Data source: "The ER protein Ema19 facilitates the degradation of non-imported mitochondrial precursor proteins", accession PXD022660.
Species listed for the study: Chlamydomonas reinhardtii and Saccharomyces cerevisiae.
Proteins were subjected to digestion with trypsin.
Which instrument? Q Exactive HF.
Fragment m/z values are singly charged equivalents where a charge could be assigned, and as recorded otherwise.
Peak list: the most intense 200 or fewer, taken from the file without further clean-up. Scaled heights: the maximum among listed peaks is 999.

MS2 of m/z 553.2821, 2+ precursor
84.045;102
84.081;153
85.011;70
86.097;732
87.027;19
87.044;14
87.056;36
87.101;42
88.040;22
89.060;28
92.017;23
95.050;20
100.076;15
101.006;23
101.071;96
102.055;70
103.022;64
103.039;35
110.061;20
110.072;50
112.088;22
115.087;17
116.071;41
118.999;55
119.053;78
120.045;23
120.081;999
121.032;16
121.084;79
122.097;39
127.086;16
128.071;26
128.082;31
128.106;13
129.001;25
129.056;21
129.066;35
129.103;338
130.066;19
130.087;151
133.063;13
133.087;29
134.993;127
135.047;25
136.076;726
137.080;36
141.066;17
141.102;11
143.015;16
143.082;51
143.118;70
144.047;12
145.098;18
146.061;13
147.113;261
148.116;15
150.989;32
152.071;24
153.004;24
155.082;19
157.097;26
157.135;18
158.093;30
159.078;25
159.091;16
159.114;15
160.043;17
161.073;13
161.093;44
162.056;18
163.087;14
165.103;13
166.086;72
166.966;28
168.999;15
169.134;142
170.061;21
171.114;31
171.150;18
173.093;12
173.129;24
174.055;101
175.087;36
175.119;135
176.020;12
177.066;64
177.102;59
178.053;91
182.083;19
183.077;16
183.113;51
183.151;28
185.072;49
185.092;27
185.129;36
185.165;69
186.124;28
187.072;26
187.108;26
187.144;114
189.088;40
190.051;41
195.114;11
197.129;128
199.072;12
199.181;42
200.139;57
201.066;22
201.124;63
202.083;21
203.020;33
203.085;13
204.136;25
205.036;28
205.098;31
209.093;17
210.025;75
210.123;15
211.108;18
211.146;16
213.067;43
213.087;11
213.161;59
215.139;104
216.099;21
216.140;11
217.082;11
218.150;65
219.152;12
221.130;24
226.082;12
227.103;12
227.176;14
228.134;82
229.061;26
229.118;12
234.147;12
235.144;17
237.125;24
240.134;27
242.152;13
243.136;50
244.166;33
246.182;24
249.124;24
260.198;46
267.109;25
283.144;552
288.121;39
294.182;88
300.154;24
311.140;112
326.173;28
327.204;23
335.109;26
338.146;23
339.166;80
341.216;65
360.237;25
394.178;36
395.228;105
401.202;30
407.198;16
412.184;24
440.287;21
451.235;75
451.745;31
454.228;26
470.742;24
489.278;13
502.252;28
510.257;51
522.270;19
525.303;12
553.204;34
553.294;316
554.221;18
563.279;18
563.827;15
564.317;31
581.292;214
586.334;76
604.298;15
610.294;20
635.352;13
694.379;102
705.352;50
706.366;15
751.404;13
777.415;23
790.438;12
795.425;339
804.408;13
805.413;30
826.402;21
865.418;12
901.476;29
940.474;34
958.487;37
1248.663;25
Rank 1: FYTIADTFK 99%
Intensity explained: 52%; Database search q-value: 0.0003; Neutral mass: 1104.550 Da
Labelled peaks: 147.113 -> y1; 294.182 -> y2; 395.228 -> y3; 510.257 -> y4; 581.292 -> y5; 694.379 -> y6; 795.425 -> y7; 958.487 -> y8; 311.140 -> b2; 412.184 -> b3; 129.103 -> y1-H2O; 130.087 -> y1-NH3; 563.279 -> y5-H2O; 777.415 -> y7-H2O; 940.474 -> y8-H2O; 470.742 -> y8-H2O 2+; 394.178 -> b3-H2O; 283.144 -> a2; 157.135 -> int(IA-CO); 159.078 -> int(AD-CO); 185.129 -> int(IA); 187.072 -> int(AD); 187.144 -> int(TI-CO); 189.088 -> int(DT-CO); 197.129 -> int(TI-H2O); 199.072 -> int(DT-H2O); 215.139 -> int(TI); 217.082 -> int(DT); 221.130 -> int(TF-CO); 249.124 -> int(TF); 288.121 -> int(ADT); 300.154 -> int(IAD); 401.202 -> int(TIAD); 84.081 -> immonium K-NH3; 86.097 -> immonium L/I; 88.040 -> immonium D; 120.081 -> immonium F; 136.076 -> immonium Y; 121.084 -> immonium F isotope; 137.080 -> immonium Y isotope; 148.116 -> y1 isotope